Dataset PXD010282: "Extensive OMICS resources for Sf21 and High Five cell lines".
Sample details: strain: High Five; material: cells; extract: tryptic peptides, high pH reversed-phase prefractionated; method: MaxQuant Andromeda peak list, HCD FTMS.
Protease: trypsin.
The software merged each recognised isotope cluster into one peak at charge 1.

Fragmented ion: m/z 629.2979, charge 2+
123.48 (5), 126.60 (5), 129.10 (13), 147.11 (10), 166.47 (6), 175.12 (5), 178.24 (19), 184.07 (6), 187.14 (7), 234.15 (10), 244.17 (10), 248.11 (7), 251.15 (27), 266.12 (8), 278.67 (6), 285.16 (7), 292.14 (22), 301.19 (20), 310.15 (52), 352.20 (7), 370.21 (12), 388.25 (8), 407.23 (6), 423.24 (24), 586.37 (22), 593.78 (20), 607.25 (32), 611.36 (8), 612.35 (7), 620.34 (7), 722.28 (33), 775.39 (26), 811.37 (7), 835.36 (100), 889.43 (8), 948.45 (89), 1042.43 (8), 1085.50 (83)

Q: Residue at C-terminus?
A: The residue is lysine (K).

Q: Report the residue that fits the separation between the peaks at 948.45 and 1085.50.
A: Gap of 137.05 observed, consistent with residue mass 137.06 for histidine (H).

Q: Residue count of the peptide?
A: Length: 11 residues.

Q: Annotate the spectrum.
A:
mz,ion
129.10,y1-H2O
147.11,y1
251.15,HL internal
292.14,b3-H2O
310.15,b3
352.20,THL internal
423.24,b4
593.78,y10 2+
607.25,y5
722.28,y6
811.37,b7
835.36,y7
948.45,y8
1085.50,y9

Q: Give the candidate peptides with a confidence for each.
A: ATHLLDC[Carbamidomethyl]ANDK
Reliability: very high
Competing matches: n/a